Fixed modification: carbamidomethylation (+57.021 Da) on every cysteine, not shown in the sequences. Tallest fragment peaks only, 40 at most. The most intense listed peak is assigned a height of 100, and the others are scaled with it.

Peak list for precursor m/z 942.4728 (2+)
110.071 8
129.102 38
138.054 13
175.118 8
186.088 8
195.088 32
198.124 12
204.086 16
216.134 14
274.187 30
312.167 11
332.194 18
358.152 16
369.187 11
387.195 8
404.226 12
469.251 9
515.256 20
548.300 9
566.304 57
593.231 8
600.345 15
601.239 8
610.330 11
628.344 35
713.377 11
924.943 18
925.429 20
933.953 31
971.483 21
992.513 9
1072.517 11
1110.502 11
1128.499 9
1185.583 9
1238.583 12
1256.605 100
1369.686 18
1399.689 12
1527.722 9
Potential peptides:
1) GGSKGQLPSGSSQFPHGQK, probable, 90%
Mass error: +1.3 ppm
Cleavages seen: 8 of 18
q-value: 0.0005
Protein match: Semenogelin-2 (SEMG2, Q02383)
Organism: Homo sapiens
Measured neutral mass: 1882.931 Da
Fragment assignments:
332.194 → y3
469.251 → y4
566.304 → y5
713.377 → y6
1072.517 → y10
1256.605 → y12
1369.686 → y13
387.195 → b5
515.256 → b6
628.344 → b7
129.102 → y1-18
1238.583 → y12-18
312.167 → b4-18
369.187 → b5-18
610.330 → b7-18
600.345 → a7
933.953 → parent-17(2+)
186.088 → GQ internal
195.088 → HG internal
198.124 → SK-18 internal
216.134 → SK internal
110.071 → imm(H)

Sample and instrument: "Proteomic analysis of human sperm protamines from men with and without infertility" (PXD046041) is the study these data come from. Sample organism: Homo sapiens. Recorded for this sample: material: sperm; extract: acid-extracted protamines, gel bands of protamine 1 and 2. Proteolytic enzyme: trypsin. The measurements were made on Orbitrap Fusion Lumos.